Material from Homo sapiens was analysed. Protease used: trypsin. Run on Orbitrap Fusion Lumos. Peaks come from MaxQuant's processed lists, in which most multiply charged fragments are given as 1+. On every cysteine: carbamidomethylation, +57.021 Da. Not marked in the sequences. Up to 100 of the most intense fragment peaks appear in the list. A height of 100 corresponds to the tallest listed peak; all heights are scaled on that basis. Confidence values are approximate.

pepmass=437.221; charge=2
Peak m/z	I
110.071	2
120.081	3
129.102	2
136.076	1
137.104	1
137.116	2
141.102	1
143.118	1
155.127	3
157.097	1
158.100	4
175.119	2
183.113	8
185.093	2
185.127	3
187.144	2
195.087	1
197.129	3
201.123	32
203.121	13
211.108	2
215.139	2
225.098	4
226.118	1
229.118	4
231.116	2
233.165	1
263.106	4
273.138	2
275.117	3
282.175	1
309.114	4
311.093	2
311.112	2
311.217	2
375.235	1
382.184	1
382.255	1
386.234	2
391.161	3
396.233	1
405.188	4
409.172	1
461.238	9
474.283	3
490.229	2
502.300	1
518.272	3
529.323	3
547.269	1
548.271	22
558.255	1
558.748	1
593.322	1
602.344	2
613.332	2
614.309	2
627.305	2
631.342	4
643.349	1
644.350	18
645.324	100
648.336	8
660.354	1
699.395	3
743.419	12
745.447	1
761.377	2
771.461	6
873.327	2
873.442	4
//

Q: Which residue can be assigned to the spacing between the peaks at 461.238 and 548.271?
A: Observed difference: 87.033. Matching residue: serine (S). Residue mass: 87.032.

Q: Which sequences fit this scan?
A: DIPSFER(+10), probability 90%

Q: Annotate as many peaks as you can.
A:
645.32	y5
201.12	a2
548.27	y4
461.24	y3
229.12	b2
185.13	y1
120.08	imm(F)
211.11	b2-H2O
185.09	PS internal
157.10	PS-CO internal

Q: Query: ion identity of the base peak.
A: The ion at m/z 645.324 is y5, corresponding to the last 5 residues (PSFER), charge 1+.

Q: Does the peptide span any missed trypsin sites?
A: None.

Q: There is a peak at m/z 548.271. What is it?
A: m/z 548.271, ion y4, the last 4 residues (SFER), charge 1+.

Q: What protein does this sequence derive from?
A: 26S proteasome non-ATPase regulatory subunit 8 (PSMD8, P48556), residues 160 to 166.